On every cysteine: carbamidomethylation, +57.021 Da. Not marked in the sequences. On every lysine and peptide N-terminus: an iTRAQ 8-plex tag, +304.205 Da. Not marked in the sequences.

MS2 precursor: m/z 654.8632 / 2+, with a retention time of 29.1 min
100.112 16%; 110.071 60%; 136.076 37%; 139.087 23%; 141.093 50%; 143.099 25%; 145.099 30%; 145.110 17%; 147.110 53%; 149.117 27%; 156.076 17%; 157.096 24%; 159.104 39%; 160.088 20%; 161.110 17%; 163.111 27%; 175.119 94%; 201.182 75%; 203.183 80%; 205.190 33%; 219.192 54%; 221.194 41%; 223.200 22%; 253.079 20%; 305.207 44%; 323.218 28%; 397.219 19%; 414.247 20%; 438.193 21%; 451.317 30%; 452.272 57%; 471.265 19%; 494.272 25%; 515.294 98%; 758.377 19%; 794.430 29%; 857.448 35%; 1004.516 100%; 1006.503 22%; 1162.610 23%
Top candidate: FVQDTPAAR
P(correct): 99%
Other possibilities: nothing close
Modifications: only the fixed ones
Chemical formula: C51[13C]7H93N16[15N]O17
Monoisotopic mass: 1307.7141 Da
Mass error: -1.7 ppm
Bond coverage: 5 of 8
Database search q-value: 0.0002
From protein: Sulfatase N-terminal domain-containing protein (C7M84_000179, A0A423TX87)
Protein positions: 235-243
Organism: Penaeus vannamei
Precursor neutral mass: 1307.712 Da
Order taken from the database: Q3-D4, P6-A8
Marked peaks: 175.12 -> y1, 397.22 -> y4-NH3, 414.25 -> y4, 515.29 -> y5, 758.38 -> y7, 794.43 -> b4, 857.45 -> y8

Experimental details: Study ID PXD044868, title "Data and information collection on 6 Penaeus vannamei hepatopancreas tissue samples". Biological source: Penaeus vannamei. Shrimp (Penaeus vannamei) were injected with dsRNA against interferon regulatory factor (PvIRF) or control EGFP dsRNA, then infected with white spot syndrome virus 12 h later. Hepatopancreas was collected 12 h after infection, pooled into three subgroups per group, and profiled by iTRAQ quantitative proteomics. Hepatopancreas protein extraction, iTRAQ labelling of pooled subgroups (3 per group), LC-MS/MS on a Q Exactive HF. Sample conditions: material: hepatopancreas; treatment: white spot syndrome virus infection; time: 12 h post infection. The proteins underwent trypsin digestion. Acquisition was done on Q Exactive HF.